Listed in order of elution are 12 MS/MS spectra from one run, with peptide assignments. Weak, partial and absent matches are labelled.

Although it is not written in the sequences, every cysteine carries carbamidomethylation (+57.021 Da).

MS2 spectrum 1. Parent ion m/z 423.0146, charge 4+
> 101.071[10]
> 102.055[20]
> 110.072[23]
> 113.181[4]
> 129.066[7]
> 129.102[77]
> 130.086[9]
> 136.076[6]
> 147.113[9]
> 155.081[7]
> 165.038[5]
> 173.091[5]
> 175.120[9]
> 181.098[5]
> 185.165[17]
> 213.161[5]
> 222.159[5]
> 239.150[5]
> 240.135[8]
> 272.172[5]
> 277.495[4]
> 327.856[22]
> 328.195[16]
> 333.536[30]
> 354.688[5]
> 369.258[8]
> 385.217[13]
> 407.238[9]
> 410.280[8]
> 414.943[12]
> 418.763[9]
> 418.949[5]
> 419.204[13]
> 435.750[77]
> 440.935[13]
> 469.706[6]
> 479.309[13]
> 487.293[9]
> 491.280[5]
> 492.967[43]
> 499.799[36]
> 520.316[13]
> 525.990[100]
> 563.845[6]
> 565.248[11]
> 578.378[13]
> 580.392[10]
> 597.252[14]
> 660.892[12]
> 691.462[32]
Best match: IVRPPKKGSAVQRPR
Confidence: 99%
Cleavages seen: 9 of 14
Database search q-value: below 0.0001
Order not fixed by the main ion series: S9-R13
Fragment matches:
| m/z | ion |
|---|---|
| 101.071 | imm. Q |
| 175.120 | y1 |
| 185.165 | a2 |
| 213.161 | b2 |
| 272.172 | y2 |
| 333.536 | y9+++ |
| 369.258 | b3 |
| 407.238 | y7++ |
| 410.280 | b7++ |
| 418.763 | parent-NH3++++ |
| 435.750 | y8++ |
| 440.935 | y12+++ |
| 479.309 | internal RPPK |
| 491.280 | y9-NH3++ |
| 492.967 | y13+++ |
| 499.799 | y9++ |
| 525.990 | y14+++ |
| 563.845 | y10++ |
| 660.892 | y12++ |
| 691.462 | b6 |

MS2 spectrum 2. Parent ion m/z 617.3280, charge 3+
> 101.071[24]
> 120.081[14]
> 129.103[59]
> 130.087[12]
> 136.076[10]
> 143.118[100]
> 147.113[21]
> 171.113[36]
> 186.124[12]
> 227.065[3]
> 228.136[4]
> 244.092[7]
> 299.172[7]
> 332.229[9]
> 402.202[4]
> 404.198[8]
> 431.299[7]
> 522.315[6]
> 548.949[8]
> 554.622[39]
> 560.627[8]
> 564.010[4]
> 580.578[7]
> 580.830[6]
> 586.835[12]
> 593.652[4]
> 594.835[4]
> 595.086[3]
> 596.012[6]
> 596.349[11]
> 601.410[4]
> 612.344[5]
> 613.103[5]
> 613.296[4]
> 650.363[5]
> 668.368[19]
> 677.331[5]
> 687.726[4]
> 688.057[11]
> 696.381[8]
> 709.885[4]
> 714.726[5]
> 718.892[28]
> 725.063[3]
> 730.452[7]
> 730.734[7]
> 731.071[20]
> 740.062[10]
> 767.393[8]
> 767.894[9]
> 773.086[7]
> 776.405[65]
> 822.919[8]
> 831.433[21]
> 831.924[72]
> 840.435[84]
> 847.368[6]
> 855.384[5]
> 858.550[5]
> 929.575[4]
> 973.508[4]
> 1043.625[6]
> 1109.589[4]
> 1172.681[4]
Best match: AVQDTYENAKEAVVGKK
Confidence: 99%
Cleavages seen: 14 of 16
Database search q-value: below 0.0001
Order not fixed by the main ion series: A12-V13, G15-K16
Fragment matches:
| m/z | ion |
|---|---|
| 101.071 | imm. Q |
| 129.103 | y1-H2O |
| 130.087 | y1-NH3 |
| 136.076 | imm. Y |
| 143.118 | a2 |
| 147.113 | y1 |
| 171.113 | b2 |
| 186.124 | internal GK |
| 228.136 | internal VQ |
| 244.092 | internal QD |
| 299.172 | b3 |
| 332.229 | y3 |
| 431.299 | y4 |
| 522.315 | y10++ |
| 560.627 | y15+++ |
| 586.835 | y11++ |
| 593.652 | y16+++ |
| 601.410 | y6 |
| 668.368 | y12++ |
| 709.885 | y13-H2O++ |
| 718.892 | y13++ |
| 730.452 | y7 |
| 767.393 | y14-H2O++ |
| 767.894 | y14-NH3++ |
| 776.405 | y14++ |
| 831.433 | y15-H2O++ |
| 831.924 | y15-NH3++ |
| 840.435 | y15++ |
| 858.550 | y8 |
| 929.575 | y9 |
| 1043.625 | y10 |

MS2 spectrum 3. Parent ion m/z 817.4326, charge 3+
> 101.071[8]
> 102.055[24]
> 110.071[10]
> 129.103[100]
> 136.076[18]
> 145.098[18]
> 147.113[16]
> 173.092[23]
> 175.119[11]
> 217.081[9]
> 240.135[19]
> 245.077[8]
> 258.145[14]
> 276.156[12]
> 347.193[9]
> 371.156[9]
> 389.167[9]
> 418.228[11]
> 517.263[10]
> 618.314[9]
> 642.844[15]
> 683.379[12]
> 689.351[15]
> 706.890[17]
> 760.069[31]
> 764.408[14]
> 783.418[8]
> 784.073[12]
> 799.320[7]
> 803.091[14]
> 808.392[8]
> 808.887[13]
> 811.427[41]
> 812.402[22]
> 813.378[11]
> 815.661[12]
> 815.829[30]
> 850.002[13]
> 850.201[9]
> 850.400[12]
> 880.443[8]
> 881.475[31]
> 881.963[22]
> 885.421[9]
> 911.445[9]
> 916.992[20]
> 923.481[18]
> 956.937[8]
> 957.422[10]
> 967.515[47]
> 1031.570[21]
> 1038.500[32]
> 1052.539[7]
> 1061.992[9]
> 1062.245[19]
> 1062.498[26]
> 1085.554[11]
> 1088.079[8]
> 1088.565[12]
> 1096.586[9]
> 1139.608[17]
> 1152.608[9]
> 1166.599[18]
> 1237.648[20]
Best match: TASEKTAPVAEKAKDYTLQAAEK
Confidence: 99%
Cleavages seen: 15 of 22
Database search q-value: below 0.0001
Order not fixed by the main ion series: T1-A2, S3-E4, P8-V9, A10-E11, Y16-Q19
Fragment matches:
| m/z | ion |
|---|---|
| 101.071 | imm. Q |
| 102.055 | imm. E |
| 129.103 | y1-H2O |
| 136.076 | imm. Y |
| 145.098 | a2 |
| 147.113 | y1 |
| 173.092 | b2 |
| 217.081 | internal SE |
| 258.145 | y2-H2O |
| 276.156 | y2 |
| 347.193 | y3 |
| 371.156 | b4-H2O |
| 389.167 | b4 |
| 418.228 | y4 |
| 517.263 | b5 |
| 618.314 | b6 |
| 642.844 | b13++ |
| 683.379 | y12++ |
| 689.351 | b7 |
| 706.890 | b14++ |
| 760.069 | y21+++ |
| 764.408 | b15++ |
| 783.418 | y14++ |
| 811.427 | parent-H2O+++ |
| 881.475 | y16++ |
| 916.992 | y17++ |
| 923.481 | y8 |
| 967.515 | y18++ |
| 1031.570 | y19++ |
| 1038.500 | y9 |
| 1052.539 | b20++ |
| 1085.554 | b11 |
| 1088.079 | b21++ |
| 1139.608 | y21++ |
| 1152.608 | b22++ |
| 1166.599 | y10 |
| 1237.648 | y11 |

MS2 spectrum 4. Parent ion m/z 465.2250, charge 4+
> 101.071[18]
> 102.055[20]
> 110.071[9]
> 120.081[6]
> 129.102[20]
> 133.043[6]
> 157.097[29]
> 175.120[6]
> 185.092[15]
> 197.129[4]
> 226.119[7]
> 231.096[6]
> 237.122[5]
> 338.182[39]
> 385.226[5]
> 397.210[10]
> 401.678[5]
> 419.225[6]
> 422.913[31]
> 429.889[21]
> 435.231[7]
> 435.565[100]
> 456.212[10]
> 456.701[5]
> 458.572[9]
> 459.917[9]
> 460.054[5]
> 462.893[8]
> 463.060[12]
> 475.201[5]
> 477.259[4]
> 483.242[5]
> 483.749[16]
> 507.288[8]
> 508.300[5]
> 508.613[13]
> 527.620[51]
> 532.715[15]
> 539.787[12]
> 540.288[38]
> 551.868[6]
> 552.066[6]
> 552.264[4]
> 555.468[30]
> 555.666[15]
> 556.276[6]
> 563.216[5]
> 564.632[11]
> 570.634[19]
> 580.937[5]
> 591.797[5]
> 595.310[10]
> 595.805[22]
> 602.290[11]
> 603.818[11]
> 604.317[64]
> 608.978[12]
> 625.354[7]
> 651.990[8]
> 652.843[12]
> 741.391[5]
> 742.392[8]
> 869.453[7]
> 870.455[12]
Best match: TEITCAACGGHLGHVFK
Confidence: 65%
Fragment matches:
| m/z | ion |
|---|---|
| 102.055 | imm. E |
| 110.071 | imm. H |
| 120.081 | imm. F |
| 129.102 | y1-H2O |
| 133.043 | imm. C(cam) |
| 197.129 | y3++ |
| 231.096 | b2 |
| 556.276 | y10++ |
| 591.797 | y11++ |

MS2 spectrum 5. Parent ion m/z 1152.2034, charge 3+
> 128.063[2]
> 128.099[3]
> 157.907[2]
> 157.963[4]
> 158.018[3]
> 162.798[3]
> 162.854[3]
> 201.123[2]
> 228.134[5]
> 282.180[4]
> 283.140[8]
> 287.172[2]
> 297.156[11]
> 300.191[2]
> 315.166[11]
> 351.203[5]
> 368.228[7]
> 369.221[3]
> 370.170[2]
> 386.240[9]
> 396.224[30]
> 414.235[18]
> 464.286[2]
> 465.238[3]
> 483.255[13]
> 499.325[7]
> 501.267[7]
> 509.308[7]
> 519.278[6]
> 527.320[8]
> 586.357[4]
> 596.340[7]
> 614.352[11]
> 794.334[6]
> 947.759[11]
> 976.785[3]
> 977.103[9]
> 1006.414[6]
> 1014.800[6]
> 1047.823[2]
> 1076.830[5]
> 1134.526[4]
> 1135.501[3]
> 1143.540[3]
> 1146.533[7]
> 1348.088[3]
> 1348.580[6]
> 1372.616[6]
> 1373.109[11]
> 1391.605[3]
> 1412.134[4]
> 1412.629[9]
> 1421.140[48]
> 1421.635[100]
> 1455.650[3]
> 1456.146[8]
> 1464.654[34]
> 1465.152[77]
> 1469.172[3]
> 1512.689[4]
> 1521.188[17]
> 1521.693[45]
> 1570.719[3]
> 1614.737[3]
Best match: GGLSVISPPTEEQQQRPEEEEKPDCDEKDK
Confidence: 90%
Cleavages seen: 8 of 29
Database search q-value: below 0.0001
Order not fixed by the main ion series: G1-L3, P8-K22, P23-D24, C25-D26, E27-K30
Fragment matches:
| m/z | ion |
|---|---|
| 201.123 | internal LS |
| 228.134 | b3 |
| 282.180 | internal LSV-H2O |
| 287.172 | a4 |
| 297.156 | b4-H2O |
| 300.191 | internal LSV |
| 315.166 | b4 |
| 386.240 | a5 |
| 396.224 | b5-H2O |
| 414.235 | b5 |
| 499.325 | a6 |
| 501.267 | y4-H2O |
| 509.308 | b6-H2O |
| 519.278 | y4 |
| 527.320 | b6 |
| 586.357 | a7 |
| 596.340 | b7-H2O |
| 614.352 | b7 |
| 794.334 | y6 |
| 1006.414 | y8 |
| 1135.501 | y18-H2O++ |
| 1146.533 | parent-NH3+++ |
| 1412.134 | y23-H2O++ |
| 1412.629 | y23-H2O++ iso1 |
| 1421.140 | y23++ |
| 1421.635 | y23++ iso1 |
| 1455.650 | y24-H2O++ |
| 1456.146 | y24-H2O++ iso1 |
| 1464.654 | y24++ |
| 1465.152 | y24++ iso1 |
| 1521.188 | y25++ |
| 1521.693 | y25++ iso1 |
| 1570.719 | y26++ |

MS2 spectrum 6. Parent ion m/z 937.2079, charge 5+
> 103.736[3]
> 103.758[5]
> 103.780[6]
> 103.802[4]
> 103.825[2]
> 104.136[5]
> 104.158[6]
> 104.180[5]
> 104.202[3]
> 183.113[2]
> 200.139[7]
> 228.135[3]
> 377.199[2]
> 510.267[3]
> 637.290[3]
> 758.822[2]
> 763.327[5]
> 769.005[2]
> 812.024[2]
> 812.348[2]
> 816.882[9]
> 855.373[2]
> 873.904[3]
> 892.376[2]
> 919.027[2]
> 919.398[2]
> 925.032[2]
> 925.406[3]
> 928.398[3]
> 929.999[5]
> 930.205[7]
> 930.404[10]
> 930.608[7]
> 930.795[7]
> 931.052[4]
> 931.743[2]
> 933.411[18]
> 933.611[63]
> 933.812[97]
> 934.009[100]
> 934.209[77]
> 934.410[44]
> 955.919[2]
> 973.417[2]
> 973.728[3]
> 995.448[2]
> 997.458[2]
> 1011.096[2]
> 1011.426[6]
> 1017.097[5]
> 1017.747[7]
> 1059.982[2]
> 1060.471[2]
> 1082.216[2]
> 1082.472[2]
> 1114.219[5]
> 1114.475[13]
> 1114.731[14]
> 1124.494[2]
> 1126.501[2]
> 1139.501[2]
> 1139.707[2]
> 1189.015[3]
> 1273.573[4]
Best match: QVEEETREKEEEHQEQHEEEEDENPYVFEEDKDFSTR
Confidence: 90%
Cleavages seen: 11 of 36
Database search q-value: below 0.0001
Order not fixed by the main ion series: Q1-V2, E3-E15, Q16-E18, E20-E23, P25-V27, E30-D31, K32-D33, F34-R37
Fragment matches:
| m/z | ion |
|---|---|
| 200.139 | a2 |
| 228.135 | b2 |
| 377.199 | y6++ |
| 510.267 | y4 |
| 637.290 | y10++ |
| 769.005 | b18+++ |
| 812.024 | b19+++ |
| 816.882 | y13++ |
| 873.904 | y14++ |
| 933.611 | parent-H2O^5 |
| 933.812 | parent-H2O^5 iso1 |
| 934.009 | parent-H2O^5 iso2 |
| 934.209 | parent-H2O^5 iso3 |
| 955.919 | b15++ |
| 997.458 | y8 |
| 1126.501 | y9 |
| 1273.573 | y10 |

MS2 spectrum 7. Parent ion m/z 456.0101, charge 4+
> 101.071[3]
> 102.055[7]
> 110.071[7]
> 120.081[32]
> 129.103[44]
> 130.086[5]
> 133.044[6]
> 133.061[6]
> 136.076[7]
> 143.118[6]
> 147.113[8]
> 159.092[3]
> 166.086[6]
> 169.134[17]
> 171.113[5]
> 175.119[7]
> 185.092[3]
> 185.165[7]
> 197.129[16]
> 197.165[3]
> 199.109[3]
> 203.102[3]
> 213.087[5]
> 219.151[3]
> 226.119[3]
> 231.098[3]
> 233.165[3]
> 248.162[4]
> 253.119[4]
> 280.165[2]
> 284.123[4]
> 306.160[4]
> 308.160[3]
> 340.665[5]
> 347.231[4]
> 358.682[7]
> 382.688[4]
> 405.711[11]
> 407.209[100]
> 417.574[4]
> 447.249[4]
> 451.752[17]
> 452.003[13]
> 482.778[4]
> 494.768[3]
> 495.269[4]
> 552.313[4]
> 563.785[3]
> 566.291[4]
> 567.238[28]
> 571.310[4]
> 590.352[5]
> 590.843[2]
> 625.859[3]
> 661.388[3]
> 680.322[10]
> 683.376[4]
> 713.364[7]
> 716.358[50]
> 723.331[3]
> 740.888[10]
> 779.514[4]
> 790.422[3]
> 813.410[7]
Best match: KLVDDASKFLNDKVTK
Confidence: 99%
Cleavages seen: 9 of 15
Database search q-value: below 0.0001
Order not fixed by the main ion series: K1-L2, A6-K8, F9-N11, D12-K13
Fragment matches:
| m/z | ion |
|---|---|
| 120.081 | imm. F |
| 129.103 | y1-H2O |
| 130.086 | y1-NH3 |
| 147.113 | y1 |
| 248.162 | y2 |
| 347.231 | y3 |
| 417.574 | y11+++ |
| 451.752 | parent-NH3++++ |
| 452.003 | parent-NH3++++ iso1 |
| 482.778 | y8++ |
| 571.310 | b5 |
| 590.352 | y5 |
| 625.859 | y11++ |
| 683.376 | y12++ |
| 740.888 | y13++ |
| 790.422 | y14++ |

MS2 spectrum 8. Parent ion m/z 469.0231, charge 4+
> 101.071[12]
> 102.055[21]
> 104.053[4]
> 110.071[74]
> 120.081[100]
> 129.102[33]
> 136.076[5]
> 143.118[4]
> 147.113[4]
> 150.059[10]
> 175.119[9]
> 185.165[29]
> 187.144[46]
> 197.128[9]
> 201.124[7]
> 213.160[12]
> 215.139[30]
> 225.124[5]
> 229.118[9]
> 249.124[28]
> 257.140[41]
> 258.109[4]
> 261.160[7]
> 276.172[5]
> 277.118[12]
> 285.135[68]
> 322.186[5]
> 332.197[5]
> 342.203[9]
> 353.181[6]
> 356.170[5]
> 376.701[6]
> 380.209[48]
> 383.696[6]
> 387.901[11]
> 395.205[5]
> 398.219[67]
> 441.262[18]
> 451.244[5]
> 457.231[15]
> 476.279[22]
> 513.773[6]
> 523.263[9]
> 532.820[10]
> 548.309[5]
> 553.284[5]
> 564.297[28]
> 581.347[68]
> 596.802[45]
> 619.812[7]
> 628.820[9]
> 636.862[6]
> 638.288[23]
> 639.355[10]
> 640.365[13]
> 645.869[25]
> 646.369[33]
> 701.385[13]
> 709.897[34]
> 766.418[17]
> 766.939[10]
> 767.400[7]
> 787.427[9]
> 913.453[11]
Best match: IVEIQEPIGHRDVVLR
Confidence: 99%
Cleavages seen: 9 of 15
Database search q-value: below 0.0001
Order not fixed by the main ion series: I1-V2, G9-R11, D12-L15
Fragment matches:
| m/z | ion |
|---|---|
| 101.071 | imm. Q |
| 102.055 | imm. E |
| 110.071 | imm. H |
| 175.119 | y1 |
| 185.165 | a2 |
| 213.160 | b2 |
| 342.203 | b3 |
| 387.901 | y10+++ |
| 476.279 | y8++ |
| 532.820 | y9++ |
| 581.347 | y10++ |
| 636.862 | b11++ |
| 645.869 | y11++ |
| 646.369 | y11++ iso1 |
| 701.385 | y12-NH3++ |
| 709.897 | y12++ |

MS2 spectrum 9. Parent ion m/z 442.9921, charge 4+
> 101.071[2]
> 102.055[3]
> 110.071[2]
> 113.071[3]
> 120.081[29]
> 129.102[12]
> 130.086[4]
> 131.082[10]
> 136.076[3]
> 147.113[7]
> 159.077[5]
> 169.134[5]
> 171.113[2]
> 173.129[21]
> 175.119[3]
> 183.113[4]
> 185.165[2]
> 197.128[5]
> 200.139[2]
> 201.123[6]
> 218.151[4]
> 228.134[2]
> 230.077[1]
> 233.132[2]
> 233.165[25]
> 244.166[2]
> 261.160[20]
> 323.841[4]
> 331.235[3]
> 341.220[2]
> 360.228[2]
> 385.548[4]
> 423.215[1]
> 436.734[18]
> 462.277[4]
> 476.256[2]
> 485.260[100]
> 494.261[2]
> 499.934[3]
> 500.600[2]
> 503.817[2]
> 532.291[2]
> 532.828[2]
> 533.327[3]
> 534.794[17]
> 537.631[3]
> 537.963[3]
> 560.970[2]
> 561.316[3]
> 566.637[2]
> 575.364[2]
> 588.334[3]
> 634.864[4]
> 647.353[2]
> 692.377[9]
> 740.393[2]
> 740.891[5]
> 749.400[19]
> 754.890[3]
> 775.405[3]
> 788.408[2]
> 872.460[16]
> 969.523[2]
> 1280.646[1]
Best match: ASLNDFDRFKIMLAK
Confidence: 99%
Cleavages seen: 11 of 14
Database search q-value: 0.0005
Order not fixed by the main ion series: F6-D7, R8-K10
Fragment matches:
| m/z | ion |
|---|---|
| 120.081 | imm. F |
| 129.102 | y1-H2O |
| 130.086 | y1-NH3 |
| 131.082 | a2 |
| 147.113 | y1 |
| 159.077 | b2 |
| 200.139 | y2-H2O |
| 201.123 | y2-NH3 |
| 218.151 | y2 |
| 244.166 | a3 |
| 331.235 | y3 |
| 462.277 | y4 |
| 499.934 | y12+++ |
| 503.817 | y8++ |
| 537.631 | y13+++ |
| 537.963 | y13+++ iso1 |
| 566.637 | y14+++ |
| 575.364 | y5 |
| 634.864 | y10++ |
| 692.377 | y11++ |
| 740.393 | y12-H2O++ |
| 740.891 | y12-NH3++ |
| 749.400 | y12++ |

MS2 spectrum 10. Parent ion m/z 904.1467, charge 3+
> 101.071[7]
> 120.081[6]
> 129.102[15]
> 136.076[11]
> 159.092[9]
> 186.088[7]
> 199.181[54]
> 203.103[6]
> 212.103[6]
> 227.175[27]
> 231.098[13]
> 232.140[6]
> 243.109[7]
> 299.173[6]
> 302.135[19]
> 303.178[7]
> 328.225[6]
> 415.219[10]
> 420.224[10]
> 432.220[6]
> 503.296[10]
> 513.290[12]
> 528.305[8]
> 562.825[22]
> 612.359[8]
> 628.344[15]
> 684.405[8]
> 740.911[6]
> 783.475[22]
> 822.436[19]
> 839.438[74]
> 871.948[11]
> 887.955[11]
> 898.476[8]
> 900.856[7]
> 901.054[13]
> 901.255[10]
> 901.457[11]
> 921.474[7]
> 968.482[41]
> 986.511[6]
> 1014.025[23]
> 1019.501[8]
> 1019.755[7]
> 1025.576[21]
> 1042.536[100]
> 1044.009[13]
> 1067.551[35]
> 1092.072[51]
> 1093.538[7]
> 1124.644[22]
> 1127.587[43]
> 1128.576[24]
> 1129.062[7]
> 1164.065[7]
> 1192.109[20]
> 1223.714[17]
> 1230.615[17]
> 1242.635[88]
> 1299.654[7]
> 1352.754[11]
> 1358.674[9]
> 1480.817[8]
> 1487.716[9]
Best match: RIITEAVGGQVVEQYVEPNPVEAGR
Confidence: 99%
Cleavages seen: 14 of 24
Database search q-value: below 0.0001
Order not fixed by the main ion series: R1-A6, G8-Q10, P18-N19, P20-V21, G24-R25
Fragment matches:
| m/z | ion |
|---|---|
| 101.071 | imm. Q |
| 136.076 | imm. Y |
| 232.140 | y2 |
| 243.109 | internal GGQ |
| 302.135 | internal TEA |
| 303.178 | y3 |
| 328.225 | internal IIT |
| 415.219 | internal ITEA |
| 420.224 | y8++ |
| 432.220 | y4 |
| 513.290 | b10++ |
| 562.825 | b11++ |
| 612.359 | b12++ |
| 628.344 | y6 |
| 684.405 | b6 |
| 740.911 | b14++ |
| 783.475 | b7 |
| 822.436 | b15++ |
| 839.438 | y8 |
| 898.476 | parent-NH3+++ |
| 968.482 | y9 |
| 1014.025 | y19++ |
| 1025.576 | b10 |
| 1067.551 | y10 |
| 1124.644 | b11 |
| 1223.714 | b12 |
| 1230.615 | y11 |
| 1352.754 | b13 |
| 1358.674 | y12 |
| 1480.817 | b14 |
| 1487.716 | y13 |

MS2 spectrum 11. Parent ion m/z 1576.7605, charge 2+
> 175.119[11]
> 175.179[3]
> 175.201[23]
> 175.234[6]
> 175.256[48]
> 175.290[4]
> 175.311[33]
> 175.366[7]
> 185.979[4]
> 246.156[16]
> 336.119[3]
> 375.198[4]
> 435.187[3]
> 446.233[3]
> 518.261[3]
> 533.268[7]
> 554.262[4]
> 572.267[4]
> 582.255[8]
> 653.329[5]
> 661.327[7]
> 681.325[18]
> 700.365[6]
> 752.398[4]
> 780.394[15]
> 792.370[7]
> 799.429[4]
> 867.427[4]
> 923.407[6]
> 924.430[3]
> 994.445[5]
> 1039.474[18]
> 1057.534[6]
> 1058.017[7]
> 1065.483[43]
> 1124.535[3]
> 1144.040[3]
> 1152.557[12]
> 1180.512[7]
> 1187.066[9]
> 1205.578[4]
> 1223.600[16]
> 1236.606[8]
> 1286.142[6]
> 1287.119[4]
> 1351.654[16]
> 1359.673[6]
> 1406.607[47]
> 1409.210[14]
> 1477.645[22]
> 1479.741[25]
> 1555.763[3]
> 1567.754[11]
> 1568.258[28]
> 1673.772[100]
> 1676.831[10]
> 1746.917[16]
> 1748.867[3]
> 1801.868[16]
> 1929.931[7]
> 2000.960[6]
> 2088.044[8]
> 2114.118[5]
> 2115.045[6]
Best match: YGDVFVVSGDLAQKPVAPEDAAMMQSAEAR
Confidence: 99%
Cleavages seen: 24 of 29
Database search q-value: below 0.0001
Order not fixed by the main ion series: Y1-D3, G9-D10, P15-V16, P18-E19
Fragment matches:
| m/z | ion |
|---|---|
| 175.119 | y1 |
| 246.156 | y2 |
| 336.119 | b3 |
| 375.198 | y3 |
| 435.187 | b4 |
| 446.233 | y4 |
| 533.268 | y5 |
| 554.262 | a5 |
| 582.255 | b5 |
| 653.329 | a6 |
| 661.327 | y6 |
| 681.325 | b6 |
| 752.398 | a7 |
| 780.394 | b7 |
| 792.370 | y7 |
| 867.427 | b8 |
| 923.407 | y8 |
| 994.445 | y9 |
| 1039.474 | b10 |
| 1057.534 | y20++ |
| 1065.483 | y10 |
| 1152.557 | b11 |
| 1180.512 | y11 |
| 1187.066 | y23++ |
| 1205.578 | b12-H2O |
| 1223.600 | b12 |
| 1236.606 | y24++ |
| 1286.142 | y25++ |
| 1351.654 | b13 |
| 1359.673 | y26++ |
| 1406.607 | y13 |
| 1409.210 | y27++ |
| 1477.645 | y14 |
| 1479.741 | b14 |
| 1567.754 | parent-H2O++ |
| 1568.258 | parent-NH3++ |
| 1673.772 | y16 |
| 1746.917 | b17 |
| 1801.868 | y17 |
| 1929.931 | y18 |
| 2000.960 | y19 |
| 2088.044 | b20 |

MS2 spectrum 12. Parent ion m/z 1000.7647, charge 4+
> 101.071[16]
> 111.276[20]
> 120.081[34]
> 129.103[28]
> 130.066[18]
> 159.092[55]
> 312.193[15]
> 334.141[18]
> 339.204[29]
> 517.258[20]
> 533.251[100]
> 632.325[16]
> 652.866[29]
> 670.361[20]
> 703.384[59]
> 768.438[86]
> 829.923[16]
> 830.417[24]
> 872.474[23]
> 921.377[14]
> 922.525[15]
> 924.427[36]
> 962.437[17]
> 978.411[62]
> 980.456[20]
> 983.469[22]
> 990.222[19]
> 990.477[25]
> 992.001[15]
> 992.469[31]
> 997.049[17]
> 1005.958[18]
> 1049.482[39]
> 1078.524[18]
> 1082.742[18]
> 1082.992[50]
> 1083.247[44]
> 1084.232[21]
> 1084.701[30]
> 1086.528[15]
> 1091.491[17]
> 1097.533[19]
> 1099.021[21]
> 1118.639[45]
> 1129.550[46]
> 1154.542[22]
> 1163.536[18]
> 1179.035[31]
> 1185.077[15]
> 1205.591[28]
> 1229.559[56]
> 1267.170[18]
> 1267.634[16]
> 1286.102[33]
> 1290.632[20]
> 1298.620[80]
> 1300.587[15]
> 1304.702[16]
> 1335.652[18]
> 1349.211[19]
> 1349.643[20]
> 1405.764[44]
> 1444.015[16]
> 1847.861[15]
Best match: GIRVNGVAPGPVWTPIQPASKPAEMIQNLGCEVPM(ox)NR
Confidence: 60%
Fragment matches:
| m/z | ion |
|---|---|
| 101.071 | imm. Q |
| 159.092 | imm. W |
| 312.193 | internal TPI |
| 339.204 | internal PIQ |
| 533.251 | y4 |
| 632.325 | y5 |
| 921.377 | y7 |
| 978.411 | y8 |
| 1078.524 | y29+++ |
| 1091.491 | y9 |
| 1097.533 | y20-CH4SO++ |
| 1129.550 | y20++ |
| 1185.077 | y21-NH3++ |
| 1298.620 | y23++ |

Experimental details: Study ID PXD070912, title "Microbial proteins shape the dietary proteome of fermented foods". Recorded for this sample: material: tempeh; extract: SDS lysate, S-Trap tryptic peptides. Protease for the digest: trypsin. Mass spectrometer: Orbitrap Exploris 480. Fragmentation method: HCD.